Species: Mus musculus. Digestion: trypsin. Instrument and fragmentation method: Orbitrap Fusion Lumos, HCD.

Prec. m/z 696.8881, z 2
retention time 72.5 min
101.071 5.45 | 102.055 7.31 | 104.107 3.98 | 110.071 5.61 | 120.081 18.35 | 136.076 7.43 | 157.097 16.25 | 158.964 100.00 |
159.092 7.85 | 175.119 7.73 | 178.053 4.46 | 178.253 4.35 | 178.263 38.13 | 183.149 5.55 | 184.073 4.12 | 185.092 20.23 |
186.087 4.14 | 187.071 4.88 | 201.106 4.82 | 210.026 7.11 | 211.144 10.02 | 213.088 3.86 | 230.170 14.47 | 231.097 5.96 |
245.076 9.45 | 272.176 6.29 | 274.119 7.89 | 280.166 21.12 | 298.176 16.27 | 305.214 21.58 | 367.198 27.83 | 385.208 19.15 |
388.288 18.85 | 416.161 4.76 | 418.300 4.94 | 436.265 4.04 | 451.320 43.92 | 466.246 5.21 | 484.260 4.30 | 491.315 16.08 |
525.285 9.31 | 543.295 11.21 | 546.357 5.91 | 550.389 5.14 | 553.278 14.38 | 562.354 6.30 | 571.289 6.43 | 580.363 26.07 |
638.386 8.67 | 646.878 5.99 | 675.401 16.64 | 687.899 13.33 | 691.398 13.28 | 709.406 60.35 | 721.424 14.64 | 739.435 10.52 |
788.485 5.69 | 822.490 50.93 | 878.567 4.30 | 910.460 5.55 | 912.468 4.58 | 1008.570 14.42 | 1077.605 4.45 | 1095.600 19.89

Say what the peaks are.
m/z 451.320: y1
m/z 580.363: y2
m/z 709.406: y3
m/z 822.490: y4
m/z 1008.570: y5
m/z 1095.600: y6
m/z 185.092: b2
m/z 298.176: b3
m/z 385.208: b4
m/z 571.289: b5
m/z 562.354: y2-H2O
m/z 691.398: y3-H2O
m/z 280.166: b3-H2O
m/z 367.198: b4-H2O
m/z 553.278: b5-H2O
m/z 157.097: a2
m/z 543.295: a5
m/z 183.149: int(PL-CO)
m/z 211.144: int(PL)
m/z 274.119: int(SW)
m/z 102.055: E immonium
m/z 159.092: W immonium
m/z 305.214: tag ion

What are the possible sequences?
1. SPLSWIEEK[TMTpro] (confidence 99%)

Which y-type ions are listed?
y1, y2, y3, y4, y5 and y6.

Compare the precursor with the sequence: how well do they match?
Theoretical m/z 696.8883; mass error -0.3 ppm.